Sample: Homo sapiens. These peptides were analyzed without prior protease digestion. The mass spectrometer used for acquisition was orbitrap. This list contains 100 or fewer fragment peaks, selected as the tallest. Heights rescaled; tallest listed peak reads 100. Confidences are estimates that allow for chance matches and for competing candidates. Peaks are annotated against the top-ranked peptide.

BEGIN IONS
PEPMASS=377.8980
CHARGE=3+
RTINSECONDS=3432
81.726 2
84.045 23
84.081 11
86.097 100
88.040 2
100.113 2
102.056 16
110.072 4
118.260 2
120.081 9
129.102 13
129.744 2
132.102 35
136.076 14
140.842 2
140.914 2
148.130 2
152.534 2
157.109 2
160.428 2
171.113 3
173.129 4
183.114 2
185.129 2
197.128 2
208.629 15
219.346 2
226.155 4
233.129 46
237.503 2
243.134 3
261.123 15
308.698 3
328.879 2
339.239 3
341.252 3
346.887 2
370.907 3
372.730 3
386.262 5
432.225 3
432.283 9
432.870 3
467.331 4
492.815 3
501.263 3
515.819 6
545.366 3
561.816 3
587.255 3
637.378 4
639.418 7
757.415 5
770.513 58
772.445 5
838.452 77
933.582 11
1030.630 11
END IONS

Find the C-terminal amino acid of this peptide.
That is leucine or isoleucine (L/I).

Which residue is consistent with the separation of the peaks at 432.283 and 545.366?
Spacing 113.083 -> leucine or isoleucine (L/I), residue mass 113.084.

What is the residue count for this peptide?
Its length is 10 residues.

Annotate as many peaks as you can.
imm(K-NH3) 84.081
imm(L/I) 86.097
y1 132.102
imm(Y) 136.076
a2 171.113
y2-H2O 185.129
PK internal 226.155
PY-CO internal 233.129
PY internal 261.123
PKL internal 339.239
y4 432.283
PKLK internal 467.331
y9^2 515.819
y5 545.366
PKLKTA internal 639.418
y7 770.513
y8 933.582
y9 1030.630

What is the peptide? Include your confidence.
- TPYPKLKTAL: 0.99

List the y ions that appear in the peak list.
y1, y4, y5, y7, y8 and y9.

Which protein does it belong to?
Spatacsin (SPG11, Q96JI7), residues 1121 to 1130.